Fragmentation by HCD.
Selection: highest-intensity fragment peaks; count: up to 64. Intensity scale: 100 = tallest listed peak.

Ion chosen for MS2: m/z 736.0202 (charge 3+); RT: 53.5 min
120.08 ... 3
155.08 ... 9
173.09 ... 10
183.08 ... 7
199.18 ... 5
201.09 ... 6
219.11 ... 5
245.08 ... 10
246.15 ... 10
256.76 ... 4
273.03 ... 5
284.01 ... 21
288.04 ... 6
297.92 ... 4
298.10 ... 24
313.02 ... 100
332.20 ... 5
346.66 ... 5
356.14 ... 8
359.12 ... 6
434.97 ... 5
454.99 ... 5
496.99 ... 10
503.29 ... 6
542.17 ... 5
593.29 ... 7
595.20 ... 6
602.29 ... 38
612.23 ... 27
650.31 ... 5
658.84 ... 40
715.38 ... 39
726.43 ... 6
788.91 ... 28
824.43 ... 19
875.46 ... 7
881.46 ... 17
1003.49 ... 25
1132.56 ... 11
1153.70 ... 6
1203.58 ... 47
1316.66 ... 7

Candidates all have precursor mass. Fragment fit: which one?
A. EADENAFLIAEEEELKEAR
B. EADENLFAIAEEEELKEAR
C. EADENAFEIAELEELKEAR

Option A.

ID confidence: almost certain
Fragment assignments: 120.08 -> imm(F) | 173.09 -> a2 | 183.08 -> b2-H2O | 201.09 -> b2 | 219.11 -> int(AF) | 245.08 -> int(DE) | 246.15 -> y2 | 298.10 -> b3-H2O | 332.20 -> int(AFL) | 359.12 -> int(DEN) | 503.29 -> y4 | 542.17 -> b5-NH3 | 593.29 -> y10-H2O++ | 602.29 -> y10++ | 612.23 -> b6-H2O | 658.84 -> y11++ | 715.38 -> y12++ | 788.91 -> y13++ | 824.43 -> y14++ | 881.46 -> y15++ | 1003.49 -> b9 | 1132.56 -> y9 | 1203.58 -> y10 | 1316.66 -> y11